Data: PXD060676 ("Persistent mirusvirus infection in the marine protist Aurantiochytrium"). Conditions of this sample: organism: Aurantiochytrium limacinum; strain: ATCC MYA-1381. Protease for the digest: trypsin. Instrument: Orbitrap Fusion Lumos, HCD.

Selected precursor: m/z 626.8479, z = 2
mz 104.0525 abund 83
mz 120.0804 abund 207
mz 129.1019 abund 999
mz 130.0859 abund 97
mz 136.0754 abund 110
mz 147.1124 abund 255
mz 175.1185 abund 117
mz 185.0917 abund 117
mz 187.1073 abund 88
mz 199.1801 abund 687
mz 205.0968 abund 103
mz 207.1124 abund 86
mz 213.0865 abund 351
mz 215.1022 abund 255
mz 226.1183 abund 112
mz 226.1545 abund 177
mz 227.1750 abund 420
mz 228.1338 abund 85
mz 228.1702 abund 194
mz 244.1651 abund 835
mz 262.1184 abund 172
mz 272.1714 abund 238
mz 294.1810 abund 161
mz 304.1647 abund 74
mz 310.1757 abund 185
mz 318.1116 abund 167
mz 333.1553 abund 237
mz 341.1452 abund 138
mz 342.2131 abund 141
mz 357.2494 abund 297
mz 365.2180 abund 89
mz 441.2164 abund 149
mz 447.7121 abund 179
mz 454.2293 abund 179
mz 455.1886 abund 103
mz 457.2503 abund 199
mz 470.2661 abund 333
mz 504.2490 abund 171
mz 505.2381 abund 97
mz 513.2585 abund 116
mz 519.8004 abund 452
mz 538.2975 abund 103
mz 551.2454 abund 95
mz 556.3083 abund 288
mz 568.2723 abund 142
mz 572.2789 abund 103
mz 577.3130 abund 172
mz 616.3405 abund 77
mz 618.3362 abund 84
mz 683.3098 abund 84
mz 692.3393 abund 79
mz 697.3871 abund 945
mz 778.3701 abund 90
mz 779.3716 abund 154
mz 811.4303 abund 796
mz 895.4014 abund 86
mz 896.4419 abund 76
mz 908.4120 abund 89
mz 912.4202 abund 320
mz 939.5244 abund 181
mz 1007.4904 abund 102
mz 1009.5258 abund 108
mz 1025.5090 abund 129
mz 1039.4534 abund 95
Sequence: VDVKNPQDLPK
Confidence: high, 99%
Modified residues: none
Molecular formula: C55H93N15O18
Monoisotopic mass: 1251.6823 Da
Precursor mass error: -0.8 ppm
Intensity explained: 52%
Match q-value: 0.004
Cleavage: one end was not made by the enzyme
Ions assigned: 129.1019 (y1-H2O) | 130.0859 (y1-NH3) | 147.1124 (y1) | 187.1073 (a2) | 215.1022 (b2) | 226.1545 (y2-H2O) | 244.1651 (y2) | 341.1452 (int. PQD) | 342.2131 (int. VKN) | 357.2494 (y3) | 454.2293 (int. PQDL) | 455.1886 (int. NPQD) | 470.2661 (y8++) | 519.8004 (y9++) | 538.2975 (b5-H2O) | 556.3083 (b5) | 577.3130 (y10++) | 618.3362 (parent-NH3++) | 697.3871 (y6) | 811.4303 (y7) | 896.4419 (b8) | 939.5244 (y8) | 1009.5258 (b9)